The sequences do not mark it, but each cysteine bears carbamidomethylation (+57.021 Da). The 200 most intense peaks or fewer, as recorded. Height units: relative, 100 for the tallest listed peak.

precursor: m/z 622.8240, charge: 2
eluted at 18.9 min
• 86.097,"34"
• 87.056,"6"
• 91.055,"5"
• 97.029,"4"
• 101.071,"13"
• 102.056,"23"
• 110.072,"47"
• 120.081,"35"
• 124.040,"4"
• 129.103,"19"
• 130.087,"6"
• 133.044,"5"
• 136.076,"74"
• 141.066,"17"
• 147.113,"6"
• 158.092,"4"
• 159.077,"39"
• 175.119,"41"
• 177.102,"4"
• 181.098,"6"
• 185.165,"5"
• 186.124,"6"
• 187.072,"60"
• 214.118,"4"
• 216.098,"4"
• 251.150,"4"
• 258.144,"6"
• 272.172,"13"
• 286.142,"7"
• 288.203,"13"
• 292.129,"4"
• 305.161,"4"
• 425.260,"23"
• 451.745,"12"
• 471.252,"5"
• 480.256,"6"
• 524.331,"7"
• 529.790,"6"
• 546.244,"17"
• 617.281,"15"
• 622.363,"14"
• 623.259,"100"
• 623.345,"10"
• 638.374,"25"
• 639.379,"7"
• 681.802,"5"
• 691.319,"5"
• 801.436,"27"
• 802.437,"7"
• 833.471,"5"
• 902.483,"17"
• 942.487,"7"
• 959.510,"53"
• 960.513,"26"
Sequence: GEVGTYNVHLR
Assignment confidence: near certain
Alternatives: nothing close
PTMs: none
Error: +2.0 ppm
Cleavages seen: 9 of 10
Source protein: Integrin beta-4 (Itgb4, A2A863)
Position in protein: 404-414
Ions assigned:
y1 175.119
y2 288.203
y3 425.260
y4 524.331
y5 638.374
y6 801.436
y7 902.483
y7++ 451.745
y8 959.510
y8++ 480.256
y9++ 529.790
b2 187.072
b3 286.142
y1-NH3 158.092
y8-NH3 942.487
y8-H2O++ 471.252
a2 159.077
a3 258.144
int NV-CO 186.124
int NV 214.118
int HL 251.150
immonium L/I 86.097
immonium N 87.056
immonium E 102.056
immonium H 110.072
immonium Y 136.076
y5 M+1 639.379
y6 M+1 802.437
y8 M+1 960.513

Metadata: Organism: Mus musculus. EVs isolated from conditioned media of GAN-KP cells; proteins analysed by LC-MS/MS on a Q Exactive and searched against SwissProt Mus musculus. Sample details: strain: GAN-KP gastric cancer cells; material: extracellular vesicles from conditioned medium. Enzyme used for proteolysis: trypsin. Run on Q Exactive.